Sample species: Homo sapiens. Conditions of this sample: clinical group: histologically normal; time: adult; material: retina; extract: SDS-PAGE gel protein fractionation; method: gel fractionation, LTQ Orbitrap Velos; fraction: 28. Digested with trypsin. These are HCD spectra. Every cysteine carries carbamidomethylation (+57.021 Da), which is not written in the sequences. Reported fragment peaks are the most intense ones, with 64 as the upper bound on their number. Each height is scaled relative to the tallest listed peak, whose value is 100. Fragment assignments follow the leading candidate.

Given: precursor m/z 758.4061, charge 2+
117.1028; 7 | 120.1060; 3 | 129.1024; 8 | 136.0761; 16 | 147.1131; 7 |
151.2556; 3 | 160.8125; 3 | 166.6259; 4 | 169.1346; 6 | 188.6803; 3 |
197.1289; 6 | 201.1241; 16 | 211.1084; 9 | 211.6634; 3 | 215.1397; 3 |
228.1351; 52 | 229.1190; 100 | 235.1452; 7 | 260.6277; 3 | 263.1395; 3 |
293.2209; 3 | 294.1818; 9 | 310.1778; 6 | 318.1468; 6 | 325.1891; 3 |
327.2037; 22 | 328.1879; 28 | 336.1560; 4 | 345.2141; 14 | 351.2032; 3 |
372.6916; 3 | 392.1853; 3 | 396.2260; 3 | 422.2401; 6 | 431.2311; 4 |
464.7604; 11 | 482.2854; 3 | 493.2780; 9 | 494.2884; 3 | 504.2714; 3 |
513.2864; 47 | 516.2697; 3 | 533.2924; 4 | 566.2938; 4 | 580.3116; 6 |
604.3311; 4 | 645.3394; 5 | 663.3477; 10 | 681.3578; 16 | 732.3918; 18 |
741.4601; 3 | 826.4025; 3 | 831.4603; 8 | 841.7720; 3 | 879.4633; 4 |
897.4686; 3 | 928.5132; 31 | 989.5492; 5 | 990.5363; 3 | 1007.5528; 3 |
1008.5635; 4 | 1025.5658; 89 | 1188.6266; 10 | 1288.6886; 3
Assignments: 229.12 b(2), 1025.57 y(11), 228.14 int VGA, 513.29 y(11)(2+), 928.51 y(10), 328.19 b(3), 327.20 y(3)-H2O, 732.39 y(8), 136.08 imm Y, 201.12 a(2), 345.21 y(3), 464.76 y(10)(2+), 1188.63 y(12), 493.28 int PPVGAA, 294.18 int PPV, 211.11 b(2)-H2O, 831.46 y(9), 129.10 y(1)-H2O, 235.15 int VY-CO, 147.11 y(1), 197.13 int PV, 310.18 b(3)-H2O, 422.24 int PPVGA, 169.13 int PV-CO, 533.29 y(5), 604.33 y(6), 1008.56 y(11)-H2O+i, 396.23 int PVGAA, 516.27 y(5)-NH3, 1007.55 y(11)-H2O, 351.20 int PPVG, 263.14 int VY, 325.19 int PVGA, 392.19 int Q[Deamidated]VY
Best hit: VQ[Deamidated]VYPPVGAASTPTK
How sure: 98%
Next best: n/a
Mods: deamidation on Q2 | Formula: C69H110N16O22 | Theoretical neutral mass: 1514.7981 Da | Share of listed intensity explained: 82% | Species: Homo sapiens | Measured neutral mass: 1514.798 Da